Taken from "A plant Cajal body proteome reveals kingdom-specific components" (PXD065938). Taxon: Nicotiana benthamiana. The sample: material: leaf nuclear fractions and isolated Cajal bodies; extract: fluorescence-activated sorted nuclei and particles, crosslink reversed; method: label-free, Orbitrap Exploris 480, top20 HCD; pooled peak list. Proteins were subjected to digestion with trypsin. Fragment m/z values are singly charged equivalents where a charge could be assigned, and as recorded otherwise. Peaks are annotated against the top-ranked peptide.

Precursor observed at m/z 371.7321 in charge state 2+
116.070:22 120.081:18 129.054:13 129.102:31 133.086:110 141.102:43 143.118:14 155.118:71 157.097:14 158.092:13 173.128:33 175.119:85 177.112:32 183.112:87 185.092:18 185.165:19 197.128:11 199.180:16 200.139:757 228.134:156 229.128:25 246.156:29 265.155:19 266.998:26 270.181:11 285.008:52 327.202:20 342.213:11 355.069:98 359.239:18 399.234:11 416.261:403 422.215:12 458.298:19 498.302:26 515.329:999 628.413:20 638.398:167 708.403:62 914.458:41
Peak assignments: 175.119 is y1, 246.156 is y2, 359.239 is y3, 416.261 is y4, 515.329 is y5, 628.413 is y6, 228.134 is b2, 327.202 is b3, 158.092 is y1-NH3, 229.128 is y2-NH3, 342.213 is y3-NH3, 399.234 is y4-NH3, 498.302 is y5-NH3, 200.139 is a2, 129.102 is int. VG-CO, 157.097 is int. VG, 270.181 is int. IVG
Peptide: NIVGLAR
Confidence: 0.95
Chemical formula: C32H59N11O9 | Mass error: -0.1 ppm | Explained intensity: 72% | Stretches of unproven order: none